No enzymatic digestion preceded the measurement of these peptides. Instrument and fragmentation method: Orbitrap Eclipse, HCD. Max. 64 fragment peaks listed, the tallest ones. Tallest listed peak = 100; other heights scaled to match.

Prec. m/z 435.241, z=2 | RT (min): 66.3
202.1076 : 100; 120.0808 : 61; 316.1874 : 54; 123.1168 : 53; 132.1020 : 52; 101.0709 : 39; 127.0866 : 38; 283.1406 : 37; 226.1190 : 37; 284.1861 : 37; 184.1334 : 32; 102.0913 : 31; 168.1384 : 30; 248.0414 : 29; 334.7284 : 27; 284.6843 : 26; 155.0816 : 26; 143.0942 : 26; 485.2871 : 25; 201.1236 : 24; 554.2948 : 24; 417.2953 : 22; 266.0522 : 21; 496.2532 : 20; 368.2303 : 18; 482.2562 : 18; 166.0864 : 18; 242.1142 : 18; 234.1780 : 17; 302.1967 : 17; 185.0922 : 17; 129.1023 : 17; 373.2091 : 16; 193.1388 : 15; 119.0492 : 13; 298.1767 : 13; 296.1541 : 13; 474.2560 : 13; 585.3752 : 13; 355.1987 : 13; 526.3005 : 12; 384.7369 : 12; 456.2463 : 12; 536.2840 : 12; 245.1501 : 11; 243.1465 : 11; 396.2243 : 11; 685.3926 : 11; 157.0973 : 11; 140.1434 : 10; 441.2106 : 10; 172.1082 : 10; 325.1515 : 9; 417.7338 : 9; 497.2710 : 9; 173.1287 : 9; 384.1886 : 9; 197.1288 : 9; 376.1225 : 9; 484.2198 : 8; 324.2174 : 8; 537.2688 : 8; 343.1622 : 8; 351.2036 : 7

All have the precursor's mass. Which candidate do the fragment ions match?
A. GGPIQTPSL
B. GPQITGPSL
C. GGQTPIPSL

B, GPQITGPSL.

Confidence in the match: high
Peak labels: 101.0709 (immonium Q), 127.0866 (a2), 132.1020 (y1), 155.0816 (b2), 201.1236 (y2-18), 242.1142 (GPS internal), 283.1406 (b3), 298.1767 (y3-18), 316.1874 (y3), 343.1622 (TGPS internal), 355.1987 (y4-18), 368.2303 (a4), 373.2091 (y4), 396.2243 (b4), 456.2463 (y5-18), 474.2560 (y5), 497.2710 (b5), 526.3005 (a6), 536.2840 (b6-18), 537.2688 (b6-17), 554.2948 (b6)